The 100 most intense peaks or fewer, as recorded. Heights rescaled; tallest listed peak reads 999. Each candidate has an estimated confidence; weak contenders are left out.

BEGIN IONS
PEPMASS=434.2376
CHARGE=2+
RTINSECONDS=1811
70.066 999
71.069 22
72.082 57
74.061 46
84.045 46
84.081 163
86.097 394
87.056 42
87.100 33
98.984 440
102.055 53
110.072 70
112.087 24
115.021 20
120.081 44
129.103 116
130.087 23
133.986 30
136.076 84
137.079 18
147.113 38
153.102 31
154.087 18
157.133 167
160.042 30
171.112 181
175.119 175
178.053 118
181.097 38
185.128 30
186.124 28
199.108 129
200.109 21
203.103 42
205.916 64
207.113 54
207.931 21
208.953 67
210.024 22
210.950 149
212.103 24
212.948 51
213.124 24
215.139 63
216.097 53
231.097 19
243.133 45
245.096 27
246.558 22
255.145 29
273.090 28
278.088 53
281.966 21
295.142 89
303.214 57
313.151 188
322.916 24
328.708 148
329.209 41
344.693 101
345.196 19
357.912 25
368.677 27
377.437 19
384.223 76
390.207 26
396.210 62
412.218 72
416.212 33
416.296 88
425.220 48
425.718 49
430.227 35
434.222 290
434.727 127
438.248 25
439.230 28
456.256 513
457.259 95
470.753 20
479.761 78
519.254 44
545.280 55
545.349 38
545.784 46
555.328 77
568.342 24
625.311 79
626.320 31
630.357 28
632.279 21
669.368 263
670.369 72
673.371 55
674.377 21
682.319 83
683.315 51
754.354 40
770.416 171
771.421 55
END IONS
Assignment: PTNVPSPR (prob. 98%)
Modifications: none
Monoisotopic mass: 866.4610 Da
Explained intensity: 43%
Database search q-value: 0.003
Measured neutral mass: 866.461 Da
Residues whose order the peaks leave open: P5-P7
Marked peaks: immonium P 70.066, y4 456.256, y6 669.368, b3 313.151, a2 171.112, y1 175.119, y7 770.416, b2 199.108, y4 iso1 457.259, b3-H2O 295.142, y5 555.328, a4 384.223, y6 iso1 670.369, b4 412.218, immonium V 72.082, y7 iso1 771.421, int TN 216.097, immonium T 74.061, immonium N 87.056, b2-H2O 181.097, y2-NH3 255.145, y4-NH3 439.230, y4-H2O 438.248, immonium R-NH3 112.087, immonium P iso1 71.069, b2 iso1 200.109

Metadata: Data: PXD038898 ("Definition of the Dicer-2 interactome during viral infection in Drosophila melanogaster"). The biological material was derived from Drosophila melanogaster. The sample: material: whole adult flies; extract: anti-GFP immunoprecipitate. Proteolysis: trypsin. MS used: Q Exactive.